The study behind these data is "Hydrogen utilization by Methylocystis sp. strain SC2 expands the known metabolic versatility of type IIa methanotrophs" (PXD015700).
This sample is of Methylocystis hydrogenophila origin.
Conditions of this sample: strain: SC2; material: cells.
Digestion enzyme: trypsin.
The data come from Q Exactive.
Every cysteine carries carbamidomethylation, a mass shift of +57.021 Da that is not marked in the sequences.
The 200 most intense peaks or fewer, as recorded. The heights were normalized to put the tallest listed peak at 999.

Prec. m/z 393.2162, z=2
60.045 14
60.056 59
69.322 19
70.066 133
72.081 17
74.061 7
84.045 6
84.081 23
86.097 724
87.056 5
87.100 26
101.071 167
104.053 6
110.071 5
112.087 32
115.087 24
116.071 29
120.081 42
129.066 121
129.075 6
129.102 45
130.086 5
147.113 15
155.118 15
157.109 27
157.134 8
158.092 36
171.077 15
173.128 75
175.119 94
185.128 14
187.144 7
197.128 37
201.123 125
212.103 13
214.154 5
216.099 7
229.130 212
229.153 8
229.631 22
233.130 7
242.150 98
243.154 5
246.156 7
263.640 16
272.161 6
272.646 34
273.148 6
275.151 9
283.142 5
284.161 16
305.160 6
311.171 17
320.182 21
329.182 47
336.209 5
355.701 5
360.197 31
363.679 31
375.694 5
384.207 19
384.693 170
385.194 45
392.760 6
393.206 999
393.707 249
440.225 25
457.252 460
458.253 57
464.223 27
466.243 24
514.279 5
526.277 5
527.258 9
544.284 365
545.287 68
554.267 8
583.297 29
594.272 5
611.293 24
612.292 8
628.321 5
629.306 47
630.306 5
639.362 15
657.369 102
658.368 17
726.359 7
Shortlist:
#1 GALSPNAR: 0.98
Modified residues: none | Elemental formula: C32H56N12O11 | Calculated mass: 784.4192 Da | Bond coverage: 6 of 7 | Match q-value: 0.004 | Precursor neutral mass: 784.418 Da | Peptide ends: one end was not made by the enzyme | Order not fixed by the main ion series: G1-A2
Assigned peaks:
60.05 → S immonium
70.07 → P immonium
86.10 → L/I immonium
87.06 → N immonium
87.10 → L/I immonium isotope
101.07 → a2
112.09 → R-NH3 immonium
129.07 → b2
157.11 → y1-H2O
157.13 → internal AL-CO
158.09 → y1-NH3
173.13 → internal LS-CO
175.12 → y1
185.13 → internal AL
201.12 → internal LS
212.10 → internal PN
214.15 → a3
229.13 → y4^2
229.63 → y4^2 isotope
242.15 → b3
243.15 → b3 isotope
246.16 → y2
263.64 → y5-H2O^2
272.16 → internal ALS
272.65 → y5^2
273.15 → y5^2 isotope
283.14 → internal PNA
311.17 → b4-H2O
320.18 → y6-H2O^2
329.18 → b4
355.70 → y7-H2O^2
360.20 → y3
440.23 → y4-NH3
457.25 → y4
458.25 → y4 isotope
526.28 → y5-H2O
527.26 → y5-NH3
544.28 → y5
545.29 → y5 isotope
639.36 → y6-H2O
657.37 → y6
658.37 → y6 isotope